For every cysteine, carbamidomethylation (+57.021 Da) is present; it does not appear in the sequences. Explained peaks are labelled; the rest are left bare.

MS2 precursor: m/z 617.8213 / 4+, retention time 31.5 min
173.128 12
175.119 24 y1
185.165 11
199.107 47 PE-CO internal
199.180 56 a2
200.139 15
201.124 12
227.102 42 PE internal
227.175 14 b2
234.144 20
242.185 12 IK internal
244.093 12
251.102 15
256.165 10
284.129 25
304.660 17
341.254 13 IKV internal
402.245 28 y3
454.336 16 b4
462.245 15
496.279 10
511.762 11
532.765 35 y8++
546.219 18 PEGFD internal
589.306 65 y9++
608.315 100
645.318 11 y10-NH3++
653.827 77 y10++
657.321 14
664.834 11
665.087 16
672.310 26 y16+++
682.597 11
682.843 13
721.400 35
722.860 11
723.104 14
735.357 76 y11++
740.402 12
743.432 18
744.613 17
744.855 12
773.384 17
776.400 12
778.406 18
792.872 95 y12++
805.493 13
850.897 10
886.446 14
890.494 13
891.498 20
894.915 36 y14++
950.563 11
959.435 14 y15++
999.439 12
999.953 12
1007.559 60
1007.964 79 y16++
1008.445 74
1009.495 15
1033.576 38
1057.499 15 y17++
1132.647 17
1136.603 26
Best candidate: IIKVPEGFDYELYNRNDINR
Reliability: near certain, 99%
Alternative assignments: none in contention
Modified residues: none; Theoretical neutral mass: 2467.2496 Da; Mass error: +2.6 ppm; Observed mass: 2467.256 Da; Residues the ladder does not order: G7-F8, Y13-D17, I18-N19

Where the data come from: Sample from Nicotiana benthamiana. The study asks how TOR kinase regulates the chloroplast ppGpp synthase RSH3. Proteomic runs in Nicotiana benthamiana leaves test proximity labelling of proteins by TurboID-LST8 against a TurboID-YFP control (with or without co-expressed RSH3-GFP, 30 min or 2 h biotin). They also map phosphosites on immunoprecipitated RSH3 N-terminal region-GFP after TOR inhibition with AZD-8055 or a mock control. Sample conditions: material: leaf; treatment: vehicle (DMSO). Proteins were proteolysed with trypsin. MS/MS on Q Exactive, fragmentation by HCD.